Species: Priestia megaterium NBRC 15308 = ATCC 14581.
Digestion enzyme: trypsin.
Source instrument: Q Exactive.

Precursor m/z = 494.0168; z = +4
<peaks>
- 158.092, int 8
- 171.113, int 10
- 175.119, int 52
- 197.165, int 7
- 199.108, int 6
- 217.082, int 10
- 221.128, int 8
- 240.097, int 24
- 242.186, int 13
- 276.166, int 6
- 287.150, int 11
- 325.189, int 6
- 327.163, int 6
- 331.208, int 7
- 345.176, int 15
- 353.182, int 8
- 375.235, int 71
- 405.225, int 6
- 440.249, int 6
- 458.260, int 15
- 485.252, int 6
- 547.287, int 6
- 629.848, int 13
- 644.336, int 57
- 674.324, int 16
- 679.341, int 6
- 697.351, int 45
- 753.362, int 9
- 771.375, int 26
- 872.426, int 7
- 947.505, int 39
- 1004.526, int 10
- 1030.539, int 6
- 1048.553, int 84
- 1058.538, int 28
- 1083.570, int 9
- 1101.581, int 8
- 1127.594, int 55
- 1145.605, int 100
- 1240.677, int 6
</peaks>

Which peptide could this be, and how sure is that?
EQLKTDLPTFRPGDTVR
Posterior probability: 99%

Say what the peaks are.
y1 (175.119), y3 (375.235), y5 (547.287), y6 (644.336), y8 (947.505), y9 (1048.553), y10 (1145.605), y11^2+ (629.848), y1-17 (158.092), y9-18 (1030.539), y10-18 (1127.594), y11-18 (1240.677), b2-18 (240.097), b3-18 (353.182), b6-18 (697.351), int(PT-28) (171.113), int(PT) (199.108), int(TD) (217.082), int(LK) (242.186), int(KTD-18) (327.163), int(KTD) (345.176), int(TFR) (405.225), int(LKTD) (458.260)

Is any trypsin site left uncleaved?
Yes; the enzyme missed 1, after K4.

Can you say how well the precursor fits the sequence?
Theory gives m/z 494.0167; the error is then +0.2 ppm.

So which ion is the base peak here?
Peak at m/z 1145.605, assigned y10: the last 10 residues (PTFRPGDTVR), charge 1+.

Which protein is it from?
Large ribosomal subunit protein bL19 (rplS, A0A0B6AZ71), residues 11 to 27.